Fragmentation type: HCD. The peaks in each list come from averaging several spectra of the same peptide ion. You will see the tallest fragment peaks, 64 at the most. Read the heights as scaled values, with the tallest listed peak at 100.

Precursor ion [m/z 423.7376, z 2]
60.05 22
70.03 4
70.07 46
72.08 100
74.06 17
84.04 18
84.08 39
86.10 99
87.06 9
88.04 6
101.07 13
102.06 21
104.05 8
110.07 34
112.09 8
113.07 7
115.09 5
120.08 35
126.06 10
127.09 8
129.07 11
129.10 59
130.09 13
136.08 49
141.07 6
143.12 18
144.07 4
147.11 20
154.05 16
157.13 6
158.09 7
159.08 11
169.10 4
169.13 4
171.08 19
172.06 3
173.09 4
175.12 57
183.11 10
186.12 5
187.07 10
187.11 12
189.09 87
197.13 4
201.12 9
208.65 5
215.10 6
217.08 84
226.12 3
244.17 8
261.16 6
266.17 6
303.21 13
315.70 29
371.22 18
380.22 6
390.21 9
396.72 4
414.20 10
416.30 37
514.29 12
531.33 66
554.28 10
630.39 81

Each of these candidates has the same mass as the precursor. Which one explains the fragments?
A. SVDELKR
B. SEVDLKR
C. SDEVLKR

B, which is SEVDLKR. b and y ions with a match: 5 for A, 9 for B and 4 for C.

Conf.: confident, 99%
Assignments: immonium V (72.08), immonium L/I (86.10), a2 (189.09), b2 (217.08), y5 (630.39), y4 (531.33), y1 (175.12), immonium K-17 (84.08), y3 (416.30), y5^2+ (315.70), a1 (60.05), immonium E (102.06), immonium E-18 (84.04), y6-18^2+ (371.22), y2 (303.21), int VD-28 (187.11), y4-17 (514.29), immonium R-17 (112.09), y1-17 (158.09), int VD (215.10), y4^2+ (266.17), y6^2+ (380.22), immonium D (88.04)